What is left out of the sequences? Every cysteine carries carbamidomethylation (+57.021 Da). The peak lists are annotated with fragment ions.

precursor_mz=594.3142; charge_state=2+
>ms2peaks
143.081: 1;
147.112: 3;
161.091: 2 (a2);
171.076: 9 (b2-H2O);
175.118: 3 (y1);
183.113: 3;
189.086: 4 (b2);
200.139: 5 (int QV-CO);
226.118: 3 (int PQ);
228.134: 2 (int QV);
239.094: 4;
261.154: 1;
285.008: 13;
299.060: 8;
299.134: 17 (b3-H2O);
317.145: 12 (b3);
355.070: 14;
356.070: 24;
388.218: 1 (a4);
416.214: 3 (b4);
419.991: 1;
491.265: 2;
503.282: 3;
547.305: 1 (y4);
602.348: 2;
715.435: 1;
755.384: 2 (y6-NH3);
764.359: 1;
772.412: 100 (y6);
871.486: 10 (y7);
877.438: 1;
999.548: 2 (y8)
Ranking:
1. STQVPQLCVR - very strong, 99%
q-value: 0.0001
Measured neutral mass: 1186.614 Da
Residues the ladder does not order: S1-T2, P5-Q6, L7-V9

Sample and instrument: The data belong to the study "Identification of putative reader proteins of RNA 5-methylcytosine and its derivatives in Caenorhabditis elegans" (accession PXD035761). Material from Caenorhabditis elegans was analysed. Conditions of this sample: material: whole worm lysate, RNA bait pulldown; time: gravid adult; medium: NGM plates with E. coli HB101. The protein sample was treated with trypsin for digestion. Instrument = Q Exactive. Processing: isotope clusters collapsed and converted to charge 1; other peaks left as measured.